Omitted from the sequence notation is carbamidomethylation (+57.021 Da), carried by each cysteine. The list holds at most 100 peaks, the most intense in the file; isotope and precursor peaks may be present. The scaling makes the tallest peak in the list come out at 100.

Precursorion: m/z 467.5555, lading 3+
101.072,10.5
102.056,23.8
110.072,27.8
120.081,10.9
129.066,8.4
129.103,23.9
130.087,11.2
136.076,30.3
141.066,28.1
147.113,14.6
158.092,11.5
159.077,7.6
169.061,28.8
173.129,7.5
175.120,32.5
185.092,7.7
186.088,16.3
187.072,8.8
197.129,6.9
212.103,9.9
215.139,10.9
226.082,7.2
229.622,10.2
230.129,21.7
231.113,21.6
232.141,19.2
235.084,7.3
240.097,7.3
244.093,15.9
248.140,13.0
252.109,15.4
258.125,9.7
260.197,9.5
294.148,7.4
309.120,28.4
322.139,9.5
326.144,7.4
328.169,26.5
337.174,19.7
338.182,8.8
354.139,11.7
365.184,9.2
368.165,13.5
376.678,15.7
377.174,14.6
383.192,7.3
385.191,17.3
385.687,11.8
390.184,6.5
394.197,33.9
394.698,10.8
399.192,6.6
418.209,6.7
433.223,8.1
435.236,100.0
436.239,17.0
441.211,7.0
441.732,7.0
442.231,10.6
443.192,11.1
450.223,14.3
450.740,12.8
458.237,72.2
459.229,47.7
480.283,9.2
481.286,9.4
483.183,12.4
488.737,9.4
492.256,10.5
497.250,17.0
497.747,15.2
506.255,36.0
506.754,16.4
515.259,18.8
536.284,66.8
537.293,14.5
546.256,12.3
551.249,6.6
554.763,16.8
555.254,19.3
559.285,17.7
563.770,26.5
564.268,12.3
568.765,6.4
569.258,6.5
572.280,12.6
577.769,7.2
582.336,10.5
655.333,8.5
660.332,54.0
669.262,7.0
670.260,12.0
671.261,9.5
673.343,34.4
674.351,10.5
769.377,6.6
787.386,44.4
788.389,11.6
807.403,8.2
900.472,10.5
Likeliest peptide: EGANEINHTPYR (prob. 99%)
Modifications: none | Theoretical neutral mass: 1399.6480 Da | Matched intensity: 51% | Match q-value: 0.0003 | Protein: Protein translocase subunit SecA (secA, D8DT73) | Residues: 1079-1090 | Neutral mass: 1399.645 Da | Residues whose order the peaks leave open: E1-G2
Peak labels: 101.072 GA-CO internal, 102.056 a1, 110.072 immonium H, 129.066 GA internal, 136.076 immonium Y, 158.092 y1-NH3, 159.077 a2, 169.061 b2-H2O, 175.120 y1, 186.088 AN internal, 187.072 b2, 226.082 NE-H2O internal, 240.097 b3-H2O, 244.093 NE internal, 252.109 NH internal, 328.169 y5-H2O^2, 337.174 y5^2, 338.182 y2, 354.139 b4-H2O, 385.191 y6-H2O^2, 385.687 y6-NH3^2, 394.197 y6^2, 394.698 y6^2 13C, 418.209 y3-NH3, 435.236 y3, 436.239 y3 13C, 441.732 y7-H2O^2, 450.740 y7^2, 483.183 b5-H2O, 506.255 y8-H2O^2, 506.754 y8-H2O^2 13C, 515.259 y8^2, 536.284 y4, 563.770 y9-NH3^2, 564.268 y9-NH3^2 13C, 572.280 y9^2, 655.333 y5-H2O, 673.343 y5, 674.351 y5 13C, 769.377 y6-H2O, 787.386 y6, 788.389 y6 13C, 900.472 y7
Further peaks fit a co-eluting peptide: QFTTPEGR (2+, m/z 468.23): 232.141 y2, 458.237 y4, 559.285 y5, 660.332 y6, 807.403 y7

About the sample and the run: Organism: Segatella baroniae B14. Cleavage enzyme: trypsin. Mass spectrometer Q Exactive HF, fragmentation HCD.